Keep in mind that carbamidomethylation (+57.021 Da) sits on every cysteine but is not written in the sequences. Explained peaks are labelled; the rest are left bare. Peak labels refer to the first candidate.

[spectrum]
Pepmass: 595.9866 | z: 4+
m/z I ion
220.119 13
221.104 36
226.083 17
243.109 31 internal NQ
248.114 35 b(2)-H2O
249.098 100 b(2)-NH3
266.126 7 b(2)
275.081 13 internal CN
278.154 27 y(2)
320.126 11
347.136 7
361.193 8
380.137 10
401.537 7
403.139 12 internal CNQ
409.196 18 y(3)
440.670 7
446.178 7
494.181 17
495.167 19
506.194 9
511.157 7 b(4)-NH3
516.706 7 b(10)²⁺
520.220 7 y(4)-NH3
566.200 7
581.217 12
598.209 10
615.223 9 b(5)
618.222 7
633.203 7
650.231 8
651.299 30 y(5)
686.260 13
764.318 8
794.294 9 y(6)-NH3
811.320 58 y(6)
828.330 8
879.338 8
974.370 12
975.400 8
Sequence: QHM(ox)DSSTSAASSSNYCNQMMK
Reliability: 0.90
Modifications: oxidation on M3
Formula: C91H145N29O38S4
Theoretical neutral mass: 2379.9188 Da
Precursor error: -0.6 ppm
Matched intensity: 57%
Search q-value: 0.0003
Protein's organism: Bos taurus
Residues the ladder does not order: Q1-H2, M3-S5, S6-A10, S11-Y15, N17-Q18, M20-K21

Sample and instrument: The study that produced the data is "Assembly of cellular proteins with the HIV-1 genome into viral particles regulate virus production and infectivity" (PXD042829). Material from Homo sapiens was analysed. Recorded for this sample: strain: SupT1; material: virion RNA interactome capture eluate (oligo(dT) capture of purified viral particles). Protease: trypsin. Source instrument: Q Exactive. Where isotope peaks gave a fragment's charge, it was converted to its singly charged m/z.